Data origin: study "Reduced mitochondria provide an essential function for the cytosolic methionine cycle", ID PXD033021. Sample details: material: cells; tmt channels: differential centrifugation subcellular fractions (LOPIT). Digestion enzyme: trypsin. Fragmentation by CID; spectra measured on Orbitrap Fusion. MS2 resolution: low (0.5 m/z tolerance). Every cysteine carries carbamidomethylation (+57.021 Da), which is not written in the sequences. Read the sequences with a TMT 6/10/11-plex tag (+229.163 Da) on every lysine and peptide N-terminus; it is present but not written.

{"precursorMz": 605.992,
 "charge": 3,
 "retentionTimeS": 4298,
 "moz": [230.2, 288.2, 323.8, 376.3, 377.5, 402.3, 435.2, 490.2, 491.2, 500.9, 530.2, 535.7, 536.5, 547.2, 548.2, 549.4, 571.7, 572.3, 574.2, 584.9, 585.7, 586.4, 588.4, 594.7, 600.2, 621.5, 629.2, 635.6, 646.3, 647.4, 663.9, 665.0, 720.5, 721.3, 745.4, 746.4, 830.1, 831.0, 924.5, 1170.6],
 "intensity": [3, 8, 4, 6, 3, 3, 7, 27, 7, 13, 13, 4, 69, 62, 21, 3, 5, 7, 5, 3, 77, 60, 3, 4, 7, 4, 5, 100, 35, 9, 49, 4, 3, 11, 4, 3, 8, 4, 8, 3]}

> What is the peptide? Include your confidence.
HCNLDMAVVGNK (confidence 99%)

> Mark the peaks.
b9++ 635.6, b8++ 585.7, b7++ 536.5, y3 547.2, b10++ 663.9, y4 646.3, y2 490.2, y3 13C 548.2, y3-NH3 530.2, b6++ 500.9, b11++ 721.3, y4 13C 647.4, y2 13C 491.2, b5++ 435.2, y1 376.3, y4-NH3 629.2, y5 745.4, y4++ 323.8, b8 1170.6, y9++ 588.4, y5 13C 746.4

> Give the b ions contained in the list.
b5, b6, b7, b8, b9, b10 and b11.

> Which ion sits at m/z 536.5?
m/z 536.5: b7++, the first 7 residues (HCNLDMA), charge 2+.